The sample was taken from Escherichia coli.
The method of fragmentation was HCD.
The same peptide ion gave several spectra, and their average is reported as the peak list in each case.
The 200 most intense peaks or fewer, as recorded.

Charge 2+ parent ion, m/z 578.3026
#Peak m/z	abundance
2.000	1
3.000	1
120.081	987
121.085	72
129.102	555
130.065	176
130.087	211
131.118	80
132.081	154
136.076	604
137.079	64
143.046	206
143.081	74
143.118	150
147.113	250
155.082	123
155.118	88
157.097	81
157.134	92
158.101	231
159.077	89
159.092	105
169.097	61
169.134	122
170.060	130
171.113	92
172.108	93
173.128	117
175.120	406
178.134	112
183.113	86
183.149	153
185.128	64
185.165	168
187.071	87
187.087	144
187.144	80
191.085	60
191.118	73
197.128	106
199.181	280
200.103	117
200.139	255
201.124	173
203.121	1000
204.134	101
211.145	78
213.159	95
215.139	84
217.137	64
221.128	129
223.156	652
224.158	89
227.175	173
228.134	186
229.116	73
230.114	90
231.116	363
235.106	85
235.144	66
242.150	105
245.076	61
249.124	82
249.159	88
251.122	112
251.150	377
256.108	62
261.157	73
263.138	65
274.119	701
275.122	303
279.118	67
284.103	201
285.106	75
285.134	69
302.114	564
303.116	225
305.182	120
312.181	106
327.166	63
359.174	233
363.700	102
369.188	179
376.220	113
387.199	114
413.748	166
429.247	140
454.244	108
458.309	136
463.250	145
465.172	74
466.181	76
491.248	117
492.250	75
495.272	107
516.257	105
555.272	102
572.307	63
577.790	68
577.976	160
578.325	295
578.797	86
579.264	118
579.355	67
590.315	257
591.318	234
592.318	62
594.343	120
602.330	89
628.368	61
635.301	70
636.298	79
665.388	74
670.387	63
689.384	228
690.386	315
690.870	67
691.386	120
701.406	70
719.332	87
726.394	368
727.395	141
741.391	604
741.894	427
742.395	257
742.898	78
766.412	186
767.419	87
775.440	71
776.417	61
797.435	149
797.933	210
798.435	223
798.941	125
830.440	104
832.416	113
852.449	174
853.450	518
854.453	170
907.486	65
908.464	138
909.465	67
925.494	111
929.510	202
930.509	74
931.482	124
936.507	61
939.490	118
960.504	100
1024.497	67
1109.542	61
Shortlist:
1. MVQAPIFHVN (99%)
Mods: none; Elemental formula: C53H82N14O13S; Calculated mass: 1154.5906 Da; Explained intensity: 19%; Residues the ladder does not order: M1-V2, P5-I6, H8-N10
Labelled peaks:
mz,ion
369.188,y3
516.257,y4
726.394,y6
363.700,y6²⁺
797.435,y7
925.494,y8
463.250,y8²⁺
231.116,b2
359.174,b3
908.464,y8-NH3
203.121,a2
429.247,int APIF
495.272,int PIFH
594.343,int PIFHV
120.081,immonium F
121.085,immonium F M+1
727.395,y6 M+1
909.465,y8-NH3 M+1